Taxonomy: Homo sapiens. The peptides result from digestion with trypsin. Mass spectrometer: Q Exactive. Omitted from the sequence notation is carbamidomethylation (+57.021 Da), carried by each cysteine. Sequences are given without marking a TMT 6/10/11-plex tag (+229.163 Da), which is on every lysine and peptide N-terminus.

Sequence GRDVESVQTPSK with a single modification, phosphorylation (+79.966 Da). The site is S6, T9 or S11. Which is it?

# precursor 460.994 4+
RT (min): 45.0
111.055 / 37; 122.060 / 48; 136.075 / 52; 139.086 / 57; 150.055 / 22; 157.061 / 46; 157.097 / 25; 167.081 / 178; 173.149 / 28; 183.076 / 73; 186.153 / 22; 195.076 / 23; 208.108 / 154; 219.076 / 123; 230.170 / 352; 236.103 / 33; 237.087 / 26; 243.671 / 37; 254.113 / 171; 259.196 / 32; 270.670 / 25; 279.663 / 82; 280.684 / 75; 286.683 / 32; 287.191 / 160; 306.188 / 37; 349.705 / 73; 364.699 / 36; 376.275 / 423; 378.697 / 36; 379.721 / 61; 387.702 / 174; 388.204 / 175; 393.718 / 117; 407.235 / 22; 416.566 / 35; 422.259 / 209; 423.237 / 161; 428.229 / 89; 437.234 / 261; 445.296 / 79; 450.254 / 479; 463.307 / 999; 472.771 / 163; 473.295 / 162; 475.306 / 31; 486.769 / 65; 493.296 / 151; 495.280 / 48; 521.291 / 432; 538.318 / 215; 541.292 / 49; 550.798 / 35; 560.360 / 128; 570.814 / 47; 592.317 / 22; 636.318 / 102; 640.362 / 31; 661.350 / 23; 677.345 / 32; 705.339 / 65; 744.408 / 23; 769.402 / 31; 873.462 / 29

T9 bears the modification, and the peptide is GRDVESVQT[+79.9663]PSK. y3++ at 280.684, y2 at 463.307 and y3 at 560.360 will fit T9 but will not fit S11. Localization to T9 is in line with b6++ at 437.234, b7++ at 486.769 and b8++ at 550.798; localization to S6 is not.

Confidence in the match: very high, 99%
Peak labels:
- y2, 463.307
- y1, 376.275
- cleaved tag, 230.170
- b6++, 437.234
- b1, 287.191
- y3, 560.360
- b5++, 393.718
- b6-H2O++, 428.229
- b3++, 279.663
- y2-H2O, 445.296
- y3++, 280.684
- b7++, 486.769
- b3-NH3, 541.292
- b8++, 550.798
- a1, 259.196
- b4-NH3, 640.362
- b5-NH3, 769.402
- b6, 873.462
- b9-H3PO4++, 592.317